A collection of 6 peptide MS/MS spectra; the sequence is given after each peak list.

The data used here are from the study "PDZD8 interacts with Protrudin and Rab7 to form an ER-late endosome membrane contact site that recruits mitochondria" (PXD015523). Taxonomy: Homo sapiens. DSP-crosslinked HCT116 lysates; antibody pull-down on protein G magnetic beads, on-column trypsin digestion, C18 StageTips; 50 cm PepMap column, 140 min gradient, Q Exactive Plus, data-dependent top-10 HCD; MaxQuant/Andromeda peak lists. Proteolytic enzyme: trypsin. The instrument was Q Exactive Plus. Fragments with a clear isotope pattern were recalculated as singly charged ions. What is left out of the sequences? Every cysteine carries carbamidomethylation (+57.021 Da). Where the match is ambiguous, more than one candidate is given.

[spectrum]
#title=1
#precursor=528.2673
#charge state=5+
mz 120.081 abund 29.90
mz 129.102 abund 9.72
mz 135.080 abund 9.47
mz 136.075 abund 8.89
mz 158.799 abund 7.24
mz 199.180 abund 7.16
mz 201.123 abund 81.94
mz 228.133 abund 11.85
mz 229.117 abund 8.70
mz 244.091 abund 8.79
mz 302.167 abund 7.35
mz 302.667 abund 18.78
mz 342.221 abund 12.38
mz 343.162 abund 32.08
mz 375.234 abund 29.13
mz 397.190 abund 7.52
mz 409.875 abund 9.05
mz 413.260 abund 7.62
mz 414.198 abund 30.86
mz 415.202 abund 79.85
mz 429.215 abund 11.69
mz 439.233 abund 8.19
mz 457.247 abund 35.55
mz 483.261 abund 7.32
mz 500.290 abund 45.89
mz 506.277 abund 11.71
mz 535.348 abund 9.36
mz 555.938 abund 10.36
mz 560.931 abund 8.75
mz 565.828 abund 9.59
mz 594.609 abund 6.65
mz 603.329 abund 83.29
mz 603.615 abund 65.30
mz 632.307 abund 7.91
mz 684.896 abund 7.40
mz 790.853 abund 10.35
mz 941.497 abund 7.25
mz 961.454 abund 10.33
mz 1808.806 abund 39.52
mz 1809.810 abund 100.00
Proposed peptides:
1) DLDIFDRVGHSTAHDEIIPMSIR [90%]
Calculated mass: 2636.3017 Da
From protein: Malectin (MLEC, Q14165)
Protein positions: 152-174
Species: Homo sapiens
Precursor neutral mass: 2636.300 Da
Annotated peaks:
375.234: y3
506.277: y4
603.329: y5
302.167: y5++
229.117: b2
1808.806: b16
603.615: b16+++
961.454: b17++
941.497: y8-NH3
429.215: b7-H2O++
201.123: a2
120.081: F immonium

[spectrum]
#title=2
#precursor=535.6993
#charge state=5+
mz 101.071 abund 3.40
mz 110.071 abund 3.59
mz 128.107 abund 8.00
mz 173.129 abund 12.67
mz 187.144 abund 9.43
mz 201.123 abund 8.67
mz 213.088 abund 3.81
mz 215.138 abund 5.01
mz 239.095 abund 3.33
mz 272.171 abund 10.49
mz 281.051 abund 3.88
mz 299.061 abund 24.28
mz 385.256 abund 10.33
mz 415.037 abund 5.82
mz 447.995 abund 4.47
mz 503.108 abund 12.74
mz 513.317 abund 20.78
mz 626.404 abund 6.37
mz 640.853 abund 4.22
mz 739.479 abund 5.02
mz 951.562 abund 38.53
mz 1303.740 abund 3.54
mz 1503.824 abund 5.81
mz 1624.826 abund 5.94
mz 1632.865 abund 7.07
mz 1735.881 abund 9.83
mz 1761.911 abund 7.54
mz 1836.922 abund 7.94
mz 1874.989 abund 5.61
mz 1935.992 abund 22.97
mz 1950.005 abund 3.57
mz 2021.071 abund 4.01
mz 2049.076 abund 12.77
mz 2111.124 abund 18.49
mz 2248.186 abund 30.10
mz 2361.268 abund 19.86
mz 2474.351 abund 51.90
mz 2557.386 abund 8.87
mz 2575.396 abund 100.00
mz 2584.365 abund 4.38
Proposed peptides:
1) VTLLHHVLEEAEKSHPDLLQLPR [99%]
Calculated mass: 2673.4602 Da
From protein: Inverted formin-2 (INF2, Q27J81)
Protein positions: 798-820
Species: Homo sapiens
Precursor neutral mass: 2673.460 Da
Annotated peaks:
272.171: y2
385.256: y3
513.317: y4
626.404: y5
739.479: y6
951.562: y8
1303.740: y11
1503.824: y13
1632.865: y14
1761.911: y15
1874.989: y16
2111.124: y18
2248.186: y19
2361.268: y20
2474.351: y21
2575.396: y22
201.123: b2
1935.992: b17
2049.076: b18
2557.386: y22-H2O
173.129: a2
2021.071: a18
187.144: int. TL-CO
213.088: int. PD
215.138: int. TL
101.071: Q immonium
110.071: H immonium

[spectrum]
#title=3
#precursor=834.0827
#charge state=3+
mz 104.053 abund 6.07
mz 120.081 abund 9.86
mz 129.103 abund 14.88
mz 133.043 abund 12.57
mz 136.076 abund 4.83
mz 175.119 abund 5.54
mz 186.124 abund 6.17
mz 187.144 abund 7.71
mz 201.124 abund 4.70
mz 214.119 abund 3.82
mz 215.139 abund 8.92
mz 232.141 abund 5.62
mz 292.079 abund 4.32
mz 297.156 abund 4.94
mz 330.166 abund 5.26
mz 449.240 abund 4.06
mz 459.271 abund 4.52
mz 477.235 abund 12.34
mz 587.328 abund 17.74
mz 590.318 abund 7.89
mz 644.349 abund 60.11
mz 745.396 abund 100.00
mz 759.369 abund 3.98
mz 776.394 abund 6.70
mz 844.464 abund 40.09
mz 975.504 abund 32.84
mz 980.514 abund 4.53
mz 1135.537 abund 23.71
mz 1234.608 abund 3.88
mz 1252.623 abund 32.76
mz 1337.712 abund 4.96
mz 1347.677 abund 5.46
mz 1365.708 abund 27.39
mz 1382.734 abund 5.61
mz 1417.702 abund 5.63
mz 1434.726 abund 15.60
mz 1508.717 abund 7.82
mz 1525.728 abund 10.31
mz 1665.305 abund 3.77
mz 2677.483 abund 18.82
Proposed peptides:
1) ITDFIKFDTGNLCMVTGGANLGR [99%]
Calculated mass: 2499.2250 Da
From protein: Small ribosomal subunit protein eS4, X isoform (RPS4X, P62701)
Protein positions: 169-191
Species: Homo sapiens
Precursor neutral mass: 2499.226 Da
Annotated peaks:
175.119: y1
232.141: y2
459.271: y4
587.328: y6
644.349: y7
745.396: y8
844.464: y9
975.504: y10
1135.537: y11
215.139: b2
330.166: b3
477.235: b4
590.318: b5
980.514: b8
1252.623: b11
1365.708: b12
1525.728: b13
1234.608: b11-H2O
1508.717: b13-NH3
187.144: a2
449.240: a4
1337.712: a12
201.124: int. VT
292.079: int. CM
104.053: M immonium
120.081: F immonium
133.043: C(cam) immonium

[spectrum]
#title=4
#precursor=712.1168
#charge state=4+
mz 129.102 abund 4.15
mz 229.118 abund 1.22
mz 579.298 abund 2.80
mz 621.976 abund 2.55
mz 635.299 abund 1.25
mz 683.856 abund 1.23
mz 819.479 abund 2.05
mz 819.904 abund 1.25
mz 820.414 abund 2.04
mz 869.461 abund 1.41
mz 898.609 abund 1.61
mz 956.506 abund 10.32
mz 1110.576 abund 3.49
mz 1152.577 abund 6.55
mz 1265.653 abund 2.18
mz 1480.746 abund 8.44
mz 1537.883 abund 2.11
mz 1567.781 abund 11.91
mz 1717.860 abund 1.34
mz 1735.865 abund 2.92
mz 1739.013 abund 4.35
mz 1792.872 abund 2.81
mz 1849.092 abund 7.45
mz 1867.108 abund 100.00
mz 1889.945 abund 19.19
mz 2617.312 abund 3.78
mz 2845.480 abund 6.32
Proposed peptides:
1) VELLRDTEPGPASGGTLGPSGEEAPRPR [90%]
Calculated mass: 2844.4366 Da
From protein: Protein MTSS 2 (MTSS2, Q765P7)
Protein positions: 399-426
Species: Homo sapiens
Precursor neutral mass: 2844.438 Da
Annotated peaks:
1152.577: y11
1265.653: y12
683.856: y13++
1480.746: y15
1567.781: y16
819.904: y17++
1735.865: y18
579.298: y18+++
1792.872: y19
1889.945: y20
2617.312: y26
229.118: b2
956.506: b8
1110.576: b10
1717.860: y18-H2O

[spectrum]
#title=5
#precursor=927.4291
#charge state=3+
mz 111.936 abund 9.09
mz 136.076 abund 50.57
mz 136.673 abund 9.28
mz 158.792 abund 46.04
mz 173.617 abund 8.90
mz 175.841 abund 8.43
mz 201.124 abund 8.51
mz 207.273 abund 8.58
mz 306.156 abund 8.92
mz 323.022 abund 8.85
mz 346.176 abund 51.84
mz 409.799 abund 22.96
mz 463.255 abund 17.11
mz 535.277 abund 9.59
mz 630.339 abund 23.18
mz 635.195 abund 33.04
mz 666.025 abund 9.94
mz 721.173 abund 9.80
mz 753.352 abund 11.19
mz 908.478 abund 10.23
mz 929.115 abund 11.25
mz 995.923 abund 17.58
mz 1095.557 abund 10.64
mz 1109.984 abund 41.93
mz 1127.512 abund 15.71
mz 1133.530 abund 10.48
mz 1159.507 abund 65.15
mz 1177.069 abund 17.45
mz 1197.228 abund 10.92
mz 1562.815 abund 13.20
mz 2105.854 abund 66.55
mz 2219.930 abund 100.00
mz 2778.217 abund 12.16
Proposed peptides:
1) VTYVVLDEADRM[Oxidation]FDM[Oxidation]GFEPQVMR [90%]
Calculated mass: 2779.2656 Da
From protein: Probable ATP-dependent RNA helicase DDX46 (DDX46, Q7L014)
Protein positions: 523-545
Species: Homo sapiens
Precursor neutral mass: 2779.265 Da
Annotated peaks:
306.156: y2
630.339: y5
995.923: y16++
2105.854: y17
1109.984: y18++
1159.507: y19++
201.124: b2
463.255: b4
1127.512: y19-CH4SO++
346.176: b3-H2O
136.076: Y immonium

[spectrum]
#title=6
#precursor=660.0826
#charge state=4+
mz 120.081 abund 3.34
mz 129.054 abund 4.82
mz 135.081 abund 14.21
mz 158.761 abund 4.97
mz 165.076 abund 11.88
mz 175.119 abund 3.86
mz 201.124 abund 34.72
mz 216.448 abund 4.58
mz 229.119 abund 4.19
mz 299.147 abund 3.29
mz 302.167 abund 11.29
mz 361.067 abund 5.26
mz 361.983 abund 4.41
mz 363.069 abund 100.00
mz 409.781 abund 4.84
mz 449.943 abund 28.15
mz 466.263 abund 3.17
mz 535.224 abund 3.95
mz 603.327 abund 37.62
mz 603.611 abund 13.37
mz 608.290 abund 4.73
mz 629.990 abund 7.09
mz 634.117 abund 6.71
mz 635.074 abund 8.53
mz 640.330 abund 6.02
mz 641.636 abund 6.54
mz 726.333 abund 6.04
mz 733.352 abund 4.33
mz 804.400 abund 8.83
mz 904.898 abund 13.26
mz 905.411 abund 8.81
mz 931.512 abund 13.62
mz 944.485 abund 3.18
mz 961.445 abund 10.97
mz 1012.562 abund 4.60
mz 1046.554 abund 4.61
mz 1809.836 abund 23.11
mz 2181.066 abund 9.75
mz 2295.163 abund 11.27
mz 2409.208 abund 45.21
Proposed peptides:
1) DLDIFDRVGHSTAHDEIIPMSIR [90%]
Calculated mass: 2636.3017 Da
From protein: Malectin (MLEC, Q14165)
Protein positions: 152-174
Species: Homo sapiens
Precursor neutral mass: 2636.301 Da
Annotated peaks:
175.119: y1
603.327: y5
302.167: y5++
640.330: y17+++
2181.066: y19
2409.208: y21
229.119: b2
904.898: b16++
603.611: b16+++
961.445: b17++
201.124: a2
120.081: F immonium